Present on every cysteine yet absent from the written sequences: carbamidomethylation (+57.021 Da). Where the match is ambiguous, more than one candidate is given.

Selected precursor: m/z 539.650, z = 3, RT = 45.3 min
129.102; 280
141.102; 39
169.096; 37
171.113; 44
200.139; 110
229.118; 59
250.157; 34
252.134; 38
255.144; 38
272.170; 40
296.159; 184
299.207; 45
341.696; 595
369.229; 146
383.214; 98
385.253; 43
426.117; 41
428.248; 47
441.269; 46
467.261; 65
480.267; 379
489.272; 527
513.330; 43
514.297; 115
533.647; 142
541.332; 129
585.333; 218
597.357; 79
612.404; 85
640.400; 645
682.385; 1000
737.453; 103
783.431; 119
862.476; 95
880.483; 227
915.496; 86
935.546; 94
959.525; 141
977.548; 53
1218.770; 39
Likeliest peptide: AKVELVPPTPAEIPR
Confidence: 99%
Elemental formula: C74H125N19O21
Organism: Homo sapiens
Observed mass: 1615.928 Da
Order not fixed by the main ion series: A1-K2, P14-R15
Labelled peaks:
682.385  y6
640.400  b6
341.696  y6(2+)
489.272  y9(2+)
480.267  y9-H2O(2+)
880.483  y8
585.333  y5
296.159  PPT internal
369.229  b7(2+)
533.647  parent-H2O(3+)
959.525  y9-H2O
541.332  b5
783.431  y7
514.297  y4
200.139  b2
737.453  b7
383.214  y7-H2O(2+)
862.476  y8-H2O
935.546  b9
612.404  a6
229.118  VE internal
428.248  b4
441.269  VELV internal
299.207  b3
385.253  y3
272.170  y2
141.102  b3-H2O(2+)
255.144  y2-NH3
169.096  PA internal

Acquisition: The sample derives from Homo sapiens. Tandem mass spectra were obtained by HCD.